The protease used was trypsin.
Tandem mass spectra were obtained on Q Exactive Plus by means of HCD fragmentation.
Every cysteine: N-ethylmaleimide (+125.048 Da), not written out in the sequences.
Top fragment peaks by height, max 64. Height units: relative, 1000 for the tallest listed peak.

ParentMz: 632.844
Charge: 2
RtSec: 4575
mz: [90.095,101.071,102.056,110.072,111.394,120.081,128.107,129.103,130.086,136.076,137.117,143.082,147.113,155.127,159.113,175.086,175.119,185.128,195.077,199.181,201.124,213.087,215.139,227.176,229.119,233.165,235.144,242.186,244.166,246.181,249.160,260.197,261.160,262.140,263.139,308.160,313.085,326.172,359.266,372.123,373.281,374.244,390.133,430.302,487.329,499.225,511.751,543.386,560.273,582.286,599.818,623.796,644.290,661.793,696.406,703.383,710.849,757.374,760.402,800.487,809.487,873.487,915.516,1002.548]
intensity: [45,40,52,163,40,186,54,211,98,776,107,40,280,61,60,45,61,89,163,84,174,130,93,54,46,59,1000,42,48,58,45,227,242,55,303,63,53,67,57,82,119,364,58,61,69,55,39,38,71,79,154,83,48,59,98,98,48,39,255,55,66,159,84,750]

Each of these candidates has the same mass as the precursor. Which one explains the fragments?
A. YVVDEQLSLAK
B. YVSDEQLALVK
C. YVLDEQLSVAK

B
Ion types: b and y; matched: 3 for A, 9 for B and 3 for C.

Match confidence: almost certain
Peak annotations: 101.071 (immonium Q), 102.056 (immonium E), 129.103 (y1-H2O), 130.086 (y1-NH3), 136.076 (immonium Y), 147.113 (y1), 185.128 (internal LA), 235.144 (a2), 246.181 (y2), 263.139 (b2), 359.266 (y3), 430.302 (y4), 543.386 (y5), 800.487 (y7), 915.516 (y8), 1002.548 (y9)